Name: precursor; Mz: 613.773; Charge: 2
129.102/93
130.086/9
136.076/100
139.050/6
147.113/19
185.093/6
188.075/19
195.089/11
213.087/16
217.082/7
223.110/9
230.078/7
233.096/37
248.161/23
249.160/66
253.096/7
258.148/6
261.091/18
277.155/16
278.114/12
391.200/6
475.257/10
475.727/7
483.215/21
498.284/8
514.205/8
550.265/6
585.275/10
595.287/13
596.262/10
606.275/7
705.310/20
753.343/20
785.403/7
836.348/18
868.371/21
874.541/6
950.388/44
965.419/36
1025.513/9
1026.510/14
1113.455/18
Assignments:
- y1 +K, 147.113
- y4 +DNV, 475.257
- y6 +DD, 705.310
- y7 +M, 836.348
- y8 +N, 950.388
- y9 +Y, 1113.455
- b2 +IY, 277.155
- b3 +N, 391.200
- y1-H2O, 129.102
- y1-NH3, 130.086
- a2, 249.160
- internal DN, 230.078
- internal YN, 278.114
- Imm-Y, 136.076
Likeliest peptide: IYNMDDDNVK, probability 0.99
Molecular formula: C51H79N13O20S | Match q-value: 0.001 | Measured neutral mass: 1225.531 Da | Stretches of unproven order: D7-V9

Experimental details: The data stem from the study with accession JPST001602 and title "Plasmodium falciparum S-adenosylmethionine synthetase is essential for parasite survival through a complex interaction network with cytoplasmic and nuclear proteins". Sample conditions: organism: Plasmodium falciparum; strain: NF54; extract: streptavidin pull-down of biotinylated proteins; method: nanoLC-MS/MS Orbitrap Exploris 480 DDA positive mode. Proteolytic enzyme: trypsin. The fragmentation method was HCD.